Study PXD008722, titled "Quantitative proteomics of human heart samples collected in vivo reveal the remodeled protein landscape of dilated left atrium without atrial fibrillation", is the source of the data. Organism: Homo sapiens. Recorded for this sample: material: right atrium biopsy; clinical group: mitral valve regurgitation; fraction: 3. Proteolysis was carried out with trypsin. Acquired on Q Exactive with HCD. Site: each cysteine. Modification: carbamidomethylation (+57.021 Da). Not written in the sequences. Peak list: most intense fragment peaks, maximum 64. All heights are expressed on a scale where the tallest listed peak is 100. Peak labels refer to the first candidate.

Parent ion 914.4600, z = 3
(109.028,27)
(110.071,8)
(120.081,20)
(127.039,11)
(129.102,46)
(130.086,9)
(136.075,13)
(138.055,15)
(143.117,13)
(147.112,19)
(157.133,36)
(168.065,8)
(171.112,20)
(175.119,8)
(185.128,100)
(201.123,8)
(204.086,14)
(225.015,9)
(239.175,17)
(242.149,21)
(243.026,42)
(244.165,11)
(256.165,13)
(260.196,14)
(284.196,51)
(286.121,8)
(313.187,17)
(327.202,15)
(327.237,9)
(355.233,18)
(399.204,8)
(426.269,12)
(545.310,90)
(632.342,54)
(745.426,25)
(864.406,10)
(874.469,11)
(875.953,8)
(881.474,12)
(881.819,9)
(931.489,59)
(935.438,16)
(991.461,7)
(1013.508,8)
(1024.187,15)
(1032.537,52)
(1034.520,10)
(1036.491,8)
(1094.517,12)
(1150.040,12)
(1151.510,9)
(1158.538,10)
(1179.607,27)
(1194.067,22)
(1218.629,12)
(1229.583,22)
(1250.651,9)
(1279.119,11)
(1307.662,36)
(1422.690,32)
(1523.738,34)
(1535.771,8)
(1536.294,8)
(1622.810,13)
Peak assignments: b2 (185.128); y5 (545.310); y9 (931.489); y6 (632.342); y10 (1032.537); b3 (284.196); y1-H2O (129.102); y13 (1307.662); a2 (157.133); y15 (1523.738); y14 (1422.690); y11 (1179.607); y7 (745.426); y23^2 (1229.583); y22^2 (1194.067); int AVA (242.149); imm F (120.081); int AV (171.112); y1 (147.112); b4 (355.233); int AVAA (313.187); y2 (260.196); y16 (1622.810); int AV-CO (143.117); imm Y (136.075); y20^2 (1094.517); b11 (1218.629); b5 (426.269); y21-NH3^2 (1150.040); y24^2 (1279.119); y8 (874.469); y12 (1250.651); a4 (327.237); y1-NH3 (130.086); int VT (201.123); int PGM (286.121); y17^2 (875.953); int PGMI (399.204); b9 (991.461)
Shortlist:
1. IAVAAQNCYKVTN[Deamidated]GAFTGEISPGMIK (confidence 0.99)
Modified residues: deamidation on N13 | Calculated monoisotopic mass: 2740.3564 Da | Mass error: +0.6 ppm | Bond coverage: 20 of 25 | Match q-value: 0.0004 | From protein: Triosephosphate isomerase (TPI1, P60174) | Location: 60-85 | Precursor neutral mass: 2740.358 Da | Residues whose order the peaks leave open: I1-A2, N7-Y9, P22-M24